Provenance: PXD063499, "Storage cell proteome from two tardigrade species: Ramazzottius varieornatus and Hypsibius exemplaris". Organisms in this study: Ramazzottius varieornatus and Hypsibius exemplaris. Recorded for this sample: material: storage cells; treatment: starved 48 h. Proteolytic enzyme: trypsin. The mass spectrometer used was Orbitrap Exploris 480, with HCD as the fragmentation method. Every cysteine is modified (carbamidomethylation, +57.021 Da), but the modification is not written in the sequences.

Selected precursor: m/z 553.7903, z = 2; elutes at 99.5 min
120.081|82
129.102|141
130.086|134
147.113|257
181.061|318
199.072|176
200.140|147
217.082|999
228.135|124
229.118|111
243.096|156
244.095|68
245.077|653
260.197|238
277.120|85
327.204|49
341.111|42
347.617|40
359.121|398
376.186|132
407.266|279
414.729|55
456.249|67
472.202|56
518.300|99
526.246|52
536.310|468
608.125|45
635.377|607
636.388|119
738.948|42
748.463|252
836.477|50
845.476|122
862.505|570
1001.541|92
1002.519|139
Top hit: DENLVEFLK (prob. 0.99)
Mods: none
Calculated monoisotopic mass: 1105.5655 Da
Intensity explained: 83%
Bonds covered: 7 of 8
Taxon: Ramazzottius varieornatus
Precursor neutral mass: 1105.566 Da
Marked peaks: 147.113 [y1], 260.197 [y2], 407.266 [y3], 536.310 [y4], 635.377 [y5], 748.463 [y6], 862.505 [y7], 245.077 [b2], 359.121 [b3], 472.202 [b4], 129.102 [y1-H2O], 130.086 [y1-NH3], 518.300 [y4-H2O], 845.476 [y7-NH3], 341.111 [b3-H2O], 217.082 [a2], 200.140 [NL-CO internal], 228.135 [NL internal], 229.118 [VE internal], 244.095 [EN internal], 277.120 [EF internal], 327.204 [NLV internal], 376.186 [VEF internal], 456.249 [ENLV internal], 120.081 [imm. F]